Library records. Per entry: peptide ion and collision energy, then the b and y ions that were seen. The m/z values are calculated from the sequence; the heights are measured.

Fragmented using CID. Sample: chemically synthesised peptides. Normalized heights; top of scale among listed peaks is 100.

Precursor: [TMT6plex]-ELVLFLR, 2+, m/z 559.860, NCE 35
(175.119,22) "y1";(288.203,4) "y2";(359.213,31) "b1";(435.271,7) "y3";(472.297,24) "b2"
(548.355,12) "y4";(571.365,39) "b3";(647.424,16) "y5";(684.449,73) "b4";(760.508,41) "y6"
(831.518,100) "b5";(944.602,38) "b6"

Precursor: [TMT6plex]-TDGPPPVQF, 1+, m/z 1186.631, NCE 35
(446.245,40) "b2";(490.266,3) "y4";(503.266,7) "b3";(587.319,37) "y5";(600.319,11) "b4"
(684.372,34) "y6";(697.372,7) "b5";(741.393,63) "y7";(794.425,3) "b6";(856.420,3) "y8"
(893.493,35) "b7";(1021.552,100) "b8"

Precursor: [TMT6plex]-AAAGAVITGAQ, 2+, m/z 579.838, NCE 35
(218.114,9) "y2";(275.135,14) "y3";(372.244,1) "b2";(376.183,63) "y4";(443.282,19) "b3"
(489.267,32) "y5";(588.335,3) "y6";(670.409,46) "b6";(716.394,3) "y8";(783.493,100) "b7"
(787.431,3) "y9";(858.468,1) "y10";(884.540,48) "b8";(941.562,16) "b9";(1012.599,91) "b10"